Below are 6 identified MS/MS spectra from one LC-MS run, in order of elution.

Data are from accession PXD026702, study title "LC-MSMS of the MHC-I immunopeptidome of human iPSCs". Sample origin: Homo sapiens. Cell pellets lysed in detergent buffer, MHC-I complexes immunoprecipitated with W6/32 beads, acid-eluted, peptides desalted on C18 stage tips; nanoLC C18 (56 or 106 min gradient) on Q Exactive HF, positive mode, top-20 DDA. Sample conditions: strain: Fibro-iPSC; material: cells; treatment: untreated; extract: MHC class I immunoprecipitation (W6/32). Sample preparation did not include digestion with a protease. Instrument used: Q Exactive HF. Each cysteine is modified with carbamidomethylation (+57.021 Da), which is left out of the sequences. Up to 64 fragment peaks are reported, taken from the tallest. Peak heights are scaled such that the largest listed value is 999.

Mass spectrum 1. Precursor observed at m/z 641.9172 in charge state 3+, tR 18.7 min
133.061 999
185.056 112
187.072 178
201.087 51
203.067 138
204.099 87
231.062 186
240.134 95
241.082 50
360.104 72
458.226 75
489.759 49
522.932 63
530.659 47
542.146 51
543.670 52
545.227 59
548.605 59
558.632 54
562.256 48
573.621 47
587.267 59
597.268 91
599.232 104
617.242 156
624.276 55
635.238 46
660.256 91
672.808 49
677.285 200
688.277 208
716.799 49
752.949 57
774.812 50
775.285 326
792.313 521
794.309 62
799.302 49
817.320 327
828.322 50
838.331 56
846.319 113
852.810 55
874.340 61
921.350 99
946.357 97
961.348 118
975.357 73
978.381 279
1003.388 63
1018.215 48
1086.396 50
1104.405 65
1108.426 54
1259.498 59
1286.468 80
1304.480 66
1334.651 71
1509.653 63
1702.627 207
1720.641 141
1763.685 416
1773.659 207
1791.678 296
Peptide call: DDEKEAEEGEDDRDSAN (almost certain)
Explained peaks:
| m/z | ion |
|---|---|
| 133.06 | y1 |
| 204.10 | y2 |
| 562.26 | y5 |
| 677.29 | y6 |
| 792.31 | y7 |
| 921.35 | y8 |
| 978.38 | y9 |
| 231.06 | b2 |
| 360.10 | b3 |
| 617.24 | b5 |
| 688.28 | b6 |
| 817.32 | b7 |
| 946.36 | b8 |
| 1003.39 | b9 |
| 1720.64 | b15 |
| 1791.68 | b16 |
| 187.07 | y2-NH3 |
| 545.23 | y5-NH3 |
| 660.26 | y6-NH3 |
| 775.29 | y7-NH3 |
| 961.35 | y9-NH3 |
| 838.33 | y15-H2O(2+) |
| 599.23 | b5-H2O |
| 799.30 | b7-H2O |
| 1702.63 | b15-H2O |
| 1773.66 | b16-H2O |
| 203.07 | a2 |
| 1763.69 | a16 |
| 201.09 | int EA |
| 458.23 | int EKEA |

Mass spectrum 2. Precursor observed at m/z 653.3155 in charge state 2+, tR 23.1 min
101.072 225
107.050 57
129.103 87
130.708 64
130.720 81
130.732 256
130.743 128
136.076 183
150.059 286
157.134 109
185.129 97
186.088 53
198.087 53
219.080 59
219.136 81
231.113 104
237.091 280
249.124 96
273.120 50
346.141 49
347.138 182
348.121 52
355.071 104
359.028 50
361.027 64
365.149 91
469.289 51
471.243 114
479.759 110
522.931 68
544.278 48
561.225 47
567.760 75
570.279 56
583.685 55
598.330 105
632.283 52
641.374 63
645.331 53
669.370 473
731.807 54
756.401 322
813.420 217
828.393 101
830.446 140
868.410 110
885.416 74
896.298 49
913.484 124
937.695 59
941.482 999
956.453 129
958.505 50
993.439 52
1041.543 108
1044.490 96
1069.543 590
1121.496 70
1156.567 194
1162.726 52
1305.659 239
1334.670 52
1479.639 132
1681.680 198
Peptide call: IAQREASGQQSM (almost certain)
Explained peaks:
| m/z | ion |
|---|---|
| 150.06 | y1 |
| 237.09 | y2 |
| 365.15 | y3 |
| 993.44 | y9 |
| 1121.50 | y10 |
| 185.13 | b2 |
| 469.29 | b4 |
| 598.33 | b5 |
| 669.37 | b6 |
| 756.40 | b7 |
| 813.42 | b8 |
| 941.48 | b9 |
| 471.24 | b9(2+) |
| 1069.54 | b10 |
| 1156.57 | b11 |
| 219.08 | y2-H2O |
| 347.14 | y3-H2O |
| 348.12 | y3-NH3 |
| 570.28 | b11-NH3(2+) |
| 157.13 | a2 |
| 641.37 | a6 |
| 913.48 | a9 |
| 1041.54 | a10 |
| 186.09 | int GQ |
| 273.12 | int SGQ |
| 101.07 | immonium Q |

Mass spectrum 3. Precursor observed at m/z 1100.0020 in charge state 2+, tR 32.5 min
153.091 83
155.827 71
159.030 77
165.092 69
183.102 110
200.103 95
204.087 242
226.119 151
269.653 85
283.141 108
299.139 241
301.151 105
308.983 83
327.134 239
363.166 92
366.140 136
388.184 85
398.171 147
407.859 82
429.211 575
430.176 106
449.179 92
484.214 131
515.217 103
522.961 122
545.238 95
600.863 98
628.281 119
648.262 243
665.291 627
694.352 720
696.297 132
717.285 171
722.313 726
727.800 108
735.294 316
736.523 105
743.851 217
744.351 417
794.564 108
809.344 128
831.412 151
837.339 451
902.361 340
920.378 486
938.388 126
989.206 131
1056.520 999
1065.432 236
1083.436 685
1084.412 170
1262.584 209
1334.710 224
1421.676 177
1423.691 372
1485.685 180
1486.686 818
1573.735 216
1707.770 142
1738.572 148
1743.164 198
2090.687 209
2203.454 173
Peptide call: YYAQTSPQGM(ox)PQHPPAPQGQ (highly likely)
Explained peaks:
| m/z | ion |
|---|---|
| 429.21 | y4 |
| 694.35 | y7 |
| 831.41 | y8 |
| 1056.52 | y10 |
| 1485.69 | y14 |
| 327.13 | b2 |
| 398.17 | b3 |
| 696.30 | b6-H2O |
| 299.14 | a2 |
| 283.14 | int PQG |
| 301.15 | int AQT |
| 363.17 | int YAQ |
| 388.18 | int AQTS |
| 430.18 | int PQGM(ox) |

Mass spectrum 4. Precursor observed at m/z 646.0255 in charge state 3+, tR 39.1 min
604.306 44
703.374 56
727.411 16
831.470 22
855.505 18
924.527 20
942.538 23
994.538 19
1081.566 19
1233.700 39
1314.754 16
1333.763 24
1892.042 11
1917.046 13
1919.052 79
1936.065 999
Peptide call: (ac)-SIRVTQKSYKVSTSGPR (highly likely)
Explained peaks:
| m/z | ion |
|---|---|
| 604.31 | y6 |
| 703.37 | y7 |
| 831.47 | y8 |
| 994.54 | y9 |
| 1081.57 | y10 |
| 727.41 | b6 |
| 855.51 | b7 |
| 942.54 | b8 |
| 1233.70 | b10 |
| 924.53 | b8-H2O |
| 1314.75 | b11-H2O |
| 1936.07 | parent |

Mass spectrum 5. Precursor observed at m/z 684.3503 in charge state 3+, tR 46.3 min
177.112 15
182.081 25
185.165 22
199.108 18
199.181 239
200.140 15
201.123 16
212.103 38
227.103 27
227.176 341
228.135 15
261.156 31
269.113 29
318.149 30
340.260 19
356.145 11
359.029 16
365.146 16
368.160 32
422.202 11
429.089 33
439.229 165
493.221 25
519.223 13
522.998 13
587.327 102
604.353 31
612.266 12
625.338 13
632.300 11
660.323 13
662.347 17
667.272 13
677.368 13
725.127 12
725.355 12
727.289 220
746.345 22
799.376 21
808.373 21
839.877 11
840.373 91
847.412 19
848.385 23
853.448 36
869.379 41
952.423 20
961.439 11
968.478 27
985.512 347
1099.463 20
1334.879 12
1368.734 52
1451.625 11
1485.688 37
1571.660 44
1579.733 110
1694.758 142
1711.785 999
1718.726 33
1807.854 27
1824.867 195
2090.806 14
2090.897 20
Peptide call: LLLPEEQQDPKQENGAKN (highly likely)
Explained peaks:
| m/z | ion |
|---|---|
| 261.16 | y2 |
| 632.30 | y6 |
| 985.51 | y9 |
| 1485.69 | y13 |
| 1711.79 | y15 |
| 1824.87 | y16 |
| 227.18 | b2 |
| 340.26 | b3 |
| 968.48 | y9-NH3 |
| 1694.76 | y15-NH3 |
| 1807.85 | y16-NH3 |
| 199.18 | a2 |
| 199.11 | int PE-CO |
| 200.14 | int AK |
| 227.10 | int PE |
| 356.15 | int PEE |
| 612.27 | int PEEQQ |
| 727.29 | int PEEQQD |

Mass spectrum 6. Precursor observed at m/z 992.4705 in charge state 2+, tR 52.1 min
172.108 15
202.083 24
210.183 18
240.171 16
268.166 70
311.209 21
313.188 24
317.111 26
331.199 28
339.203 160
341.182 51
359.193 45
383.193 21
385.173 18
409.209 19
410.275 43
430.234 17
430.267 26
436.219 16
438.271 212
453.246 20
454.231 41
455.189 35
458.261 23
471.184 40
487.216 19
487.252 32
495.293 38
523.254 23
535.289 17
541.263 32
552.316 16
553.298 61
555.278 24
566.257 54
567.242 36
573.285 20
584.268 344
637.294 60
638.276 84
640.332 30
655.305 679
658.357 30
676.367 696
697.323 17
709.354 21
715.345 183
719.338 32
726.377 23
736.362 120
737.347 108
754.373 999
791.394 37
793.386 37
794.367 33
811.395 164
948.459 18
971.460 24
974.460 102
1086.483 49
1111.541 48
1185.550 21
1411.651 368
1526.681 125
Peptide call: ASSLVDPEVDQQPMGPEGK (almost certain)
Explained peaks:
| m/z | ion |
|---|---|
| 430.23 | y4 |
| 487.25 | y5 |
| 715.35 | y7 |
| 971.46 | y9 |
| 1086.48 | y10 |
| 1185.55 | y11 |
| 1411.65 | y13 |
| 1526.68 | y14 |
| 359.19 | b4 |
| 458.26 | b5 |
| 573.29 | b6 |
| 697.32 | y7-H2O |
| 584.27 | y11-H2O(2+) |
| 341.18 | b4-H2O |
| 555.28 | b6-H2O |
| 331.20 | a4 |
| 430.27 | a5 |